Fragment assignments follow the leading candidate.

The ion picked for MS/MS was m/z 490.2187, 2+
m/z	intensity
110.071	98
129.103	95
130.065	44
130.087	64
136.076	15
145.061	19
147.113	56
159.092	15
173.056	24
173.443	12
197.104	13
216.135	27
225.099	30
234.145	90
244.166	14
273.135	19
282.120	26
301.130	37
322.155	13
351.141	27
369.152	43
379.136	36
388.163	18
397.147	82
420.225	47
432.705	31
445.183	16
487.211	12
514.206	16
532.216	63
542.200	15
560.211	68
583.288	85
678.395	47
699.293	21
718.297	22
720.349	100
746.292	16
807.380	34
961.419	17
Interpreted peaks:
147.113 → y(1)
234.145 → y(2)
420.225 → y(3)
583.288 → y(4)
720.349 → y(5)
807.380 → y(6)
432.705 → y(7)(2+)
173.056 → b(2)
397.147 → b(4)
560.211 → b(5)
746.292 → b(6)
129.103 → y(1)-H2O
130.087 → y(1)-NH3
216.135 → y(2)-H2O
379.136 → b(4)-H2O
542.200 → b(5)-H2O
145.061 → a(2)
369.152 → a(4)
532.216 → a(5)
718.297 → a(6)
197.104 → internal-SH-CO
225.099 → internal-SH
273.135 → internal-HY-CO
282.120 → internal-GSH
301.130 → internal-HY
388.163 → internal-SHY
445.183 → internal-GSHY
487.211 → internal-HYW
110.071 → H immonium
136.076 → Y immonium
159.092 → W immonium
Best hit: DGSHYWSK
How sure: almost certain
Elemental formula: C44H58N12O14 | Calculated monoisotopic mass: 978.4195 Da | Residues whose order the peaks leave open: none

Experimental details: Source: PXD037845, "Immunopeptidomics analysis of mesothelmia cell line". Sample species: Homo sapiens. Take into account that no protease digestion was applied to these peptides. Mass spectrometer used: Orbitrap Fusion.